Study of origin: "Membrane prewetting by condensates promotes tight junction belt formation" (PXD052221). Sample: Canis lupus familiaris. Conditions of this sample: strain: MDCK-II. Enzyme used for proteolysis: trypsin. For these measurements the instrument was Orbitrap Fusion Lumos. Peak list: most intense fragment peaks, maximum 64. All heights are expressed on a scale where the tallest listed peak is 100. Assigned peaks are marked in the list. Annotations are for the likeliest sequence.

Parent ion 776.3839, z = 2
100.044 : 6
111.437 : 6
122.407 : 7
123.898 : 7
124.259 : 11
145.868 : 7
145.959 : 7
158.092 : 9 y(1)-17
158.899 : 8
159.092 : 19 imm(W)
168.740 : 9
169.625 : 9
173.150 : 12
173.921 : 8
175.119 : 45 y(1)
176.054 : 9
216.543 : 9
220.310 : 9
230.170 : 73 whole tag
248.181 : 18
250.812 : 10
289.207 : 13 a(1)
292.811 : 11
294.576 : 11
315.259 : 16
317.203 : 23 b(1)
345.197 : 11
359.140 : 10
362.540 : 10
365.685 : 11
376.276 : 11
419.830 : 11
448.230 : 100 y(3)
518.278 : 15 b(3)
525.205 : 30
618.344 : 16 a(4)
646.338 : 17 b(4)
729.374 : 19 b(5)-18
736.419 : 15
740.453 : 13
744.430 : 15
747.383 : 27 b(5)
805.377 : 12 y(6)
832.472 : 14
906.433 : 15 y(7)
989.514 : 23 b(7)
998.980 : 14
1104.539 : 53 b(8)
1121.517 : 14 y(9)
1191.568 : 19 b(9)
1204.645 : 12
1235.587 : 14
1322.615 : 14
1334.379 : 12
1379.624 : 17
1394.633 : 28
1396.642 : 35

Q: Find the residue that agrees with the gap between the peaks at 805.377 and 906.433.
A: Gap of 101.056 observed, consistent with residue mass 101.048 for threonine (T).

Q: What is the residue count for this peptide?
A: Length: 11 residues.

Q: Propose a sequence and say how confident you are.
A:
#1 [+229.1629]-SNSQTLEDSWR (secure, 99%)

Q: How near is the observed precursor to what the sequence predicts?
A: Referenced to the computed m/z of 776.3837, the error is +0.3 ppm.

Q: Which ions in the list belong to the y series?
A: y1, y3, y6, y7 and y9.

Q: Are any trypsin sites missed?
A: None.

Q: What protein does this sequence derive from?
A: WW and C2 domain containing 1 (WWC1, A0A8C0PVF5), residues 833 to 843; it is shared, with other genes numbering 4.